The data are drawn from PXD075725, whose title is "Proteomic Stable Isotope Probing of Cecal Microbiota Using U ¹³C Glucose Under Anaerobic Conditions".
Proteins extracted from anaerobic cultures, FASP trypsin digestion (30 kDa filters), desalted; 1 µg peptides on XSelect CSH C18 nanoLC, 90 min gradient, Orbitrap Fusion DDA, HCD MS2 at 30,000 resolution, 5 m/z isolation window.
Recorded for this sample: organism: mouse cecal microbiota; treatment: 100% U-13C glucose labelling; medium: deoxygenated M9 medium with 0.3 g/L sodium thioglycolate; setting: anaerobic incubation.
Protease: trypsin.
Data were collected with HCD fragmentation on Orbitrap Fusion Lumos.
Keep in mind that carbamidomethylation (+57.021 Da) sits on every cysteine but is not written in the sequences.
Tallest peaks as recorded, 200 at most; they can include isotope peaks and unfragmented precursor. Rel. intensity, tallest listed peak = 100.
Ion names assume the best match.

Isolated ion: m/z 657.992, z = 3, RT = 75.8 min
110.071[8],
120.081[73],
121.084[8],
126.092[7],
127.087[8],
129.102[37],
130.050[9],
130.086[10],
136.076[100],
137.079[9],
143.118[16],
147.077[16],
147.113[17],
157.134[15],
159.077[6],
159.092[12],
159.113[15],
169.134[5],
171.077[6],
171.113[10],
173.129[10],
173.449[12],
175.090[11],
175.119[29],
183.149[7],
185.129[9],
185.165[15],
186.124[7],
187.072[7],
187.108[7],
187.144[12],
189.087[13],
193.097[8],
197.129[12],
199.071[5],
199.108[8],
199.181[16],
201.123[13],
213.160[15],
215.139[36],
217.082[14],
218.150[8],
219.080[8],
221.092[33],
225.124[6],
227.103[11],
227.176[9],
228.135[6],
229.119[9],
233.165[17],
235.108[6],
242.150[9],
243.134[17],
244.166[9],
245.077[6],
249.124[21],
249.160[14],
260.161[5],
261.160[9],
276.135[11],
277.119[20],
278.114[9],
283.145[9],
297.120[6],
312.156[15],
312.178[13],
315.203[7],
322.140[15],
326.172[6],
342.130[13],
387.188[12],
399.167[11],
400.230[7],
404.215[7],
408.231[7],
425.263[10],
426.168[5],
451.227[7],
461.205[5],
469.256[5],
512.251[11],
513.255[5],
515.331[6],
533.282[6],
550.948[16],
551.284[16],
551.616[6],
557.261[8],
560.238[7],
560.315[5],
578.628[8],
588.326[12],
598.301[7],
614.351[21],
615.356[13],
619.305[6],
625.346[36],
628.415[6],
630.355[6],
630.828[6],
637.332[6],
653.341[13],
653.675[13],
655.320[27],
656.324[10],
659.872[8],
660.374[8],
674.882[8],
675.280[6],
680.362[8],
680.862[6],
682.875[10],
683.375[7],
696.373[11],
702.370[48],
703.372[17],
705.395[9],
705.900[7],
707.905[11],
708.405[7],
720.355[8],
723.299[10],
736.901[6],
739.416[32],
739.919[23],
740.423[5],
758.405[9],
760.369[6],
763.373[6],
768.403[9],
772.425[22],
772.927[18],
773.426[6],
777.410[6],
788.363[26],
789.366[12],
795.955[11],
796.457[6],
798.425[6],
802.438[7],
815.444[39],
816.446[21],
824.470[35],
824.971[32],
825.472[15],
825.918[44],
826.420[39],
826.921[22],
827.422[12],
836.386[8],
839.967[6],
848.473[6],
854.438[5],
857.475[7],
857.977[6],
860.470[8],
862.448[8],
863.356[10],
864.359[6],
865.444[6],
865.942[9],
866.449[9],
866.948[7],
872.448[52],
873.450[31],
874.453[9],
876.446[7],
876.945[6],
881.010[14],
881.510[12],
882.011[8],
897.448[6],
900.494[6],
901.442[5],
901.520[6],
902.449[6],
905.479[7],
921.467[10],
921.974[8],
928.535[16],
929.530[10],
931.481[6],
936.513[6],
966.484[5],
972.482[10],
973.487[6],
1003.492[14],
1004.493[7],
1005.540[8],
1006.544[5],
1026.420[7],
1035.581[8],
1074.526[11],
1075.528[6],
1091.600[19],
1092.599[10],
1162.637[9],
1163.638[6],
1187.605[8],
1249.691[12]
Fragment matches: y1+ 175.119 | y2+ 312.178 | y3+ 425.263 | y4+ 588.326 | y5+ 702.370 | y6++ 408.231 | y7+ 928.535 | y8+ 1091.600 | y9+ 1162.637 | y13++ 825.918 | y13+++ 550.948 | y14++ 876.446 | b2+ 221.092 | b3+ 322.140 | y6-NH3+ 798.425 | b8-H2O+ 863.356 | b9-H2O+ 1026.420 | a2+ 193.097 | int(PED) 342.130 | int(PEDFA) 560.238 | int(PEDFAY) 723.299 | immonium H 110.071 | immonium F 120.081 | immonium Y 136.076 | immonium F iso1 121.084 | immonium Y iso1 137.079 | y13+++ iso1 551.284 | y13+++ iso2 551.616 | y5+ iso1 703.372 | y13++ iso1 826.420 | y13++ iso2 826.921 | y13++ iso3 827.422 | b8-H2O+ iso1 864.359 | y14++ iso1 876.945 | y8+ iso1 1092.599 | y9+ iso1 1163.638
Peptide call: YGTPEDFAYLINYLHR
Est. probability: 99%
Monoisotopic mass: 1970.9527 Da
Backbone bonds with an ion: 11 of 15